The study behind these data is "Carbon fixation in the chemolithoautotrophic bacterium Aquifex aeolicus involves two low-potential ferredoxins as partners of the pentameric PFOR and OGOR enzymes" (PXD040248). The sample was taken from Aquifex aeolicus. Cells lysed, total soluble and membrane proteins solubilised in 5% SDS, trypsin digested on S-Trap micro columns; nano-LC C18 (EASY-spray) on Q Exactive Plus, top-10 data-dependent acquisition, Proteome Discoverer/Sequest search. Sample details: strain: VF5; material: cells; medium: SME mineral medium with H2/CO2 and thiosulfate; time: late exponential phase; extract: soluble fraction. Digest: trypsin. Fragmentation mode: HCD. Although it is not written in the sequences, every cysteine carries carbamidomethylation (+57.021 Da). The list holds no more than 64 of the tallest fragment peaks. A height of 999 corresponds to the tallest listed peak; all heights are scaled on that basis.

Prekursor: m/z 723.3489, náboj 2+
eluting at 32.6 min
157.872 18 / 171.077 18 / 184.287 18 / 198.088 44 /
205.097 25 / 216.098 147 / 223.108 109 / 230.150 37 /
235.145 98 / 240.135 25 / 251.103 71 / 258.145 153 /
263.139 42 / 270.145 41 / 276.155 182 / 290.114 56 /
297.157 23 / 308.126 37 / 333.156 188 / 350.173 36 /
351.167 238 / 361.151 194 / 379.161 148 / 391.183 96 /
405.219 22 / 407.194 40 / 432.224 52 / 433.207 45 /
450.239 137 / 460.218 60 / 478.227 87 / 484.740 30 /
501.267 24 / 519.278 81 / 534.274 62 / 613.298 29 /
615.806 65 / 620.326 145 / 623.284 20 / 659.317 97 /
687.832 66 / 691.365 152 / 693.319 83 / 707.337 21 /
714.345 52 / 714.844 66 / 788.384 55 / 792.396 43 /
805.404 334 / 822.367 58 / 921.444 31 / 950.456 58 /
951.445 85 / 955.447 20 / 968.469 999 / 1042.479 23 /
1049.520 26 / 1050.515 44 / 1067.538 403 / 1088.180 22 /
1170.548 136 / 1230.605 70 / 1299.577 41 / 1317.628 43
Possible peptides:
  AGSYVYNATKDEK 99%
Molecular formula: C63H96N16O23
Monoisotopic mass: 1444.6834 Da
Mass error: -0.1 ppm
Explained intensity: 87%
Bonds covered: 12 of 12
Source protein: Elongation factor G (fusA, O66428)
Residues: 341-353
Organism: Aquifex aeolicus
Measured neutral mass: 1444.683 Da
Order not shown by the fragments: none
Peak identities:
mz,ion
198.088,b3-H2O
216.098,b3
223.108,int(SY-CO)
230.150,int(TK)
235.145,int(YV-CO)
251.103,int(SY)
258.145,y2-H2O
263.139,int(YV)
276.155,y2
290.114,int(GSY-H2O)
308.126,int(GSY)
350.173,int(SYV)
351.167,a4
361.151,b4-H2O
379.161,b4
391.183,y3
407.194,int(GSYV)
450.239,a5
460.218,b5-H2O
478.227,b5
484.740,y8^2+
501.267,y4-H2O
519.278,y4
534.274,y9^2+
615.806,y10^2+
620.326,y5
623.284,b6-H2O
659.317,y11^2+
687.832,y12^2+
691.365,y6
714.345,precursor-H2O^2+
714.844,precursor-NH3^2+
788.384,y7-NH3
805.404,y7
950.456,y8-H2O
951.445,y8-NH3
968.469,y8
1049.520,y9-H2O
1050.515,y9-NH3
1067.538,y9
1170.548,b11
1230.605,y10
1299.577,b12
1317.628,y11